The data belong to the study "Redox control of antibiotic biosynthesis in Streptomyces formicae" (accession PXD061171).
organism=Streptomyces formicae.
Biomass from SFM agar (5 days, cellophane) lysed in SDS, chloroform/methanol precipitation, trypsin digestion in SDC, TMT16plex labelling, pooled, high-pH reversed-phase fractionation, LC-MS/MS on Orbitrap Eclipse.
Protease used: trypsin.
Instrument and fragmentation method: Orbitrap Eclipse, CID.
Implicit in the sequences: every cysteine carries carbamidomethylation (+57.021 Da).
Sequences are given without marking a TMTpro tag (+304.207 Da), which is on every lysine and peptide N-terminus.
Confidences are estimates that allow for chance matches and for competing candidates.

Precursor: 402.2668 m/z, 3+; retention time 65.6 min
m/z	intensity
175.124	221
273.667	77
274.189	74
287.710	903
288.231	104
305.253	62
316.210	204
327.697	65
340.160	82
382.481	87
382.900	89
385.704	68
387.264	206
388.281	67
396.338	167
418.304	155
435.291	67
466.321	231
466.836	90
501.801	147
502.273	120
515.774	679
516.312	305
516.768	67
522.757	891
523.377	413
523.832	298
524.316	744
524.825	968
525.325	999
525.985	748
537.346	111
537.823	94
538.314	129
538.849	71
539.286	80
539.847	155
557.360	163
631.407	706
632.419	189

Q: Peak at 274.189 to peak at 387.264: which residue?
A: With a residue mass of 113.084, leucine or isoleucine (L/I) matches the gap of 113.075.

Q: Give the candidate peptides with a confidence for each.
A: LRPFLVR
Match probability: 99%

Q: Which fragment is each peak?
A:
175.124  y1
274.189  y2
287.710  b2++
316.210  y5++
387.264  y3
418.304  b1
466.321  b5++
557.360  b2-NH3
631.407  y5
632.419  y5 isotope